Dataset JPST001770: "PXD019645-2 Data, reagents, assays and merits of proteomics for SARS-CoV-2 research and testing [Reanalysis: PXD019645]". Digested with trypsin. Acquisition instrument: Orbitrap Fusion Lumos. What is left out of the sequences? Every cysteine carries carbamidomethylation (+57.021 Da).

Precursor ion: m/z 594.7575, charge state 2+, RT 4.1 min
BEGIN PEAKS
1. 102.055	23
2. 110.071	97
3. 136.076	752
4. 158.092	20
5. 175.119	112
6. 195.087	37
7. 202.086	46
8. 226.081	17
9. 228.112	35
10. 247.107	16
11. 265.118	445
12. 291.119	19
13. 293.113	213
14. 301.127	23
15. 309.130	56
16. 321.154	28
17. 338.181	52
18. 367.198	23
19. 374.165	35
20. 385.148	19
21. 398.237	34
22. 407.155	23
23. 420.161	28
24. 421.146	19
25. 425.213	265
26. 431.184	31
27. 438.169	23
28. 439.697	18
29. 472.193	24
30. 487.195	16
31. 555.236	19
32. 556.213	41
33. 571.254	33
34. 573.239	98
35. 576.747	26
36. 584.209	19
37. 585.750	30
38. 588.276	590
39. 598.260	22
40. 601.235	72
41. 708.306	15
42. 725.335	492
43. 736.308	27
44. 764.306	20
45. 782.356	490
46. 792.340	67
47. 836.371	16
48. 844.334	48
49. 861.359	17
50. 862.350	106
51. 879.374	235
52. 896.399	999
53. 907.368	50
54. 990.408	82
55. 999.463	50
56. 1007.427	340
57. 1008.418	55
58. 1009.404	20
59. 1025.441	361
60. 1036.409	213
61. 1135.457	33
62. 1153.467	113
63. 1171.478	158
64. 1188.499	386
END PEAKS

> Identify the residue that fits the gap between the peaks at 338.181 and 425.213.
The interval measures 87.032 and matches serine (S), residue mass 87.032.

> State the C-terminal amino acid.
Arginine, i.e. R.

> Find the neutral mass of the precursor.
1187.500 Da, from (m/z − 1.00728) × 2.

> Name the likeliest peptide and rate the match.
YENGHYSYR [very high]

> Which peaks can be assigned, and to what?
- y7, 896.40
- imm(Y), 136.08
- y4, 588.28
- y5, 725.34
- y6, 782.36
- a2, 265.12
- prec, 1188.50
- y8, 1025.44
- y8-18, 1007.43
- y3, 425.21
- y7-17, 879.37
- b2, 293.11
- y1, 175.12
- a5, 573.24
- imm(H), 110.07
- b5, 601.24
- int NGH, 309.13
- y8-17, 1008.42
- y2, 338.18
- int GH, 195.09
- y4-17, 571.25
- prec-18^2, 585.75
- y2-17, 321.15
- int NGHY, 472.19
- b3, 407.16
- int ENGH, 438.17
- int HY, 301.13
- imm(E), 102.06
- y1-17, 158.09
- b5-17, 584.21
- y7-18^2, 439.70
- y5-17, 708.31

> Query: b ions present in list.
b2, b3 and b5.

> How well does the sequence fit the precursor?
The computed m/z is 594.7571; the error is therefore +0.7 ppm.